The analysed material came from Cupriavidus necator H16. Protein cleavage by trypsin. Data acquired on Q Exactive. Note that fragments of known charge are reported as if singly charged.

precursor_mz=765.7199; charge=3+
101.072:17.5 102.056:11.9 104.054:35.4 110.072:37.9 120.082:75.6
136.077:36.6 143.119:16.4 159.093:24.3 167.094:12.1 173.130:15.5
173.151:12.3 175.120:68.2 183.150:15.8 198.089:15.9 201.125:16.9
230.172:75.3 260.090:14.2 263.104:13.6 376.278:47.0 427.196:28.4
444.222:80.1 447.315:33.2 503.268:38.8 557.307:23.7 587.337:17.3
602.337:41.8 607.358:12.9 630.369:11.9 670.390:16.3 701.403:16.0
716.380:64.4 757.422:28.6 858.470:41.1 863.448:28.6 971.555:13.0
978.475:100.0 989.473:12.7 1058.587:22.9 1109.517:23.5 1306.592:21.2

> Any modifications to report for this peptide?
Yes. To report: a TMT 6/10/11-plex tag on the N-terminus.

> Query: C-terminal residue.
Arginine, symbol R.

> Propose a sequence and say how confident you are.
[TMT6plex]-DASVNFDMQSLTSLLPGDR
Confidence: secure, 99%

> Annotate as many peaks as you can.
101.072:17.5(Imm-Q) 102.056:11.9(none) 104.054:35.4(Imm-M) 110.072:37.9(none) 120.082:75.6(Imm-F)
136.077:36.6(none) 143.119:16.4(none) 159.093:24.3(none) 167.094:12.1(none) 173.130:15.5(int(SL-28))
173.151:12.3(none) 175.120:68.2(y1) 183.150:15.8(none) 198.089:15.9(none) 201.125:16.9(int(SL))
230.172:75.3(intact tag) 260.090:14.2(none) 263.104:13.6(int(FD)) 376.278:47.0(none) 427.196:28.4(y4-17)
444.222:80.1(y4) 447.315:33.2(none) 503.268:38.8(b3) 557.307:23.7(y5) 587.337:17.3(none)
602.337:41.8(b4) 607.358:12.9(none) 630.369:11.9(none) 670.390:16.3(y6) 701.403:16.0(none)
716.380:64.4(b5) 757.422:28.6(y7) 858.470:41.1(y8) 863.448:28.6(b6) 971.555:13.0(y9)
978.475:100.0(b7) 989.473:12.7(none) 1058.587:22.9(y10) 1109.517:23.5(b8) 1306.592:21.2(b10-18)

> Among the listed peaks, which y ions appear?
y1, y4, y5, y6, y7, y8, y9 and y10.

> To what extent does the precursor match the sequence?
The computed m/z is 765.7211; the error is therefore -1.6 ppm.